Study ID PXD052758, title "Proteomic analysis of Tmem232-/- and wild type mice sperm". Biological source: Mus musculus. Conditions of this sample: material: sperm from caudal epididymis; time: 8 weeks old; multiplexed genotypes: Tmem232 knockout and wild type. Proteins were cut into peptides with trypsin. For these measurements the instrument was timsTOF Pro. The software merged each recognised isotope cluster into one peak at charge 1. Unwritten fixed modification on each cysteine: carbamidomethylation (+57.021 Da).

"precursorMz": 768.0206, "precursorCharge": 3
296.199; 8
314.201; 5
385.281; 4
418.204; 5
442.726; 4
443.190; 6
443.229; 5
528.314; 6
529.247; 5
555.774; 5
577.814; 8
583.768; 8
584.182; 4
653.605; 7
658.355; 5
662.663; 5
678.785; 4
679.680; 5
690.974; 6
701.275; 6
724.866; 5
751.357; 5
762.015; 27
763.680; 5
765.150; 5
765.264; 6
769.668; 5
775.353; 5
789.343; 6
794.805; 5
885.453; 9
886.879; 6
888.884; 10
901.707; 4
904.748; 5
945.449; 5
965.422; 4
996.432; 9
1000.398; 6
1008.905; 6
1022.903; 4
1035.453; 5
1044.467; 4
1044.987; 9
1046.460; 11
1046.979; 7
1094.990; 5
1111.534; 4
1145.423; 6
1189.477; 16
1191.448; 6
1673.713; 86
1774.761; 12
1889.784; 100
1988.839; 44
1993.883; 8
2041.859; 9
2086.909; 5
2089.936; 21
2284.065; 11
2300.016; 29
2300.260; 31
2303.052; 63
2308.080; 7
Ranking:
1. LTVVDTPGYGDAIN(+0.98)CRDCFK - 90%
Modifications: deamidation on N14
Calculated monoisotopic mass: 2301.0406 Da
Precursor error: -0.3 ppm
Explained intensity: 43%
Bond coverage: 9 of 19
Observed mass: 2301.040 Da
Residues whose order the peaks leave open: P7-Y9, G10-I13, C15-K20
Identified fragments:
296.199; 8 b3-H2O
314.201; 5 unassigned
385.281; 4 unassigned
418.204; 5 unassigned
442.726; 4 unassigned
443.190; 6 y6++
443.229; 5 unassigned
528.314; 6 unassigned
529.247; 5 unassigned
555.774; 5 unassigned
577.814; 8 unassigned
583.768; 8 y9-H2O++
584.182; 4 unassigned
653.605; 7 unassigned
658.355; 5 unassigned
662.663; 5 unassigned
678.785; 4 y11++
679.680; 5 unassigned
690.974; 6 unassigned
701.275; 6 unassigned
724.866; 5 unassigned
751.357; 5 unassigned
762.015; 27 precursor-H2O+++
763.680; 5 unassigned
765.150; 5 unassigned
765.264; 6 unassigned
769.668; 5 unassigned
775.353; 5 unassigned
789.343; 6 unassigned
794.805; 5 unassigned
885.453; 9 unassigned
886.879; 6 unassigned
888.884; 10 unassigned
901.707; 4 unassigned
904.748; 5 unassigned
945.449; 5 unassigned
965.422; 4 unassigned
996.432; 9 b18-NH3++
1000.398; 6 y7
1008.905; 6 unassigned
1022.903; 4 unassigned
1035.453; 5 y18-H2O++
1044.467; 4 y18++
1044.987; 9 unassigned
1046.460; 11 unassigned
1046.979; 7 unassigned
1094.990; 5 y19++
1111.534; 4 unassigned
1145.423; 6 unassigned
1189.477; 16 unassigned
1191.448; 6 unassigned
1673.713; 86 y14
1774.761; 12 y15
1889.784; 100 y16
1988.839; 44 y17
1993.883; 8 unassigned
2041.859; 9 unassigned
2086.909; 5 unassigned
2089.936; 21 unassigned
2284.065; 11 unassigned
2300.016; 29 unassigned
2300.260; 31 unassigned
2303.052; 63 unassigned
2308.080; 7 unassigned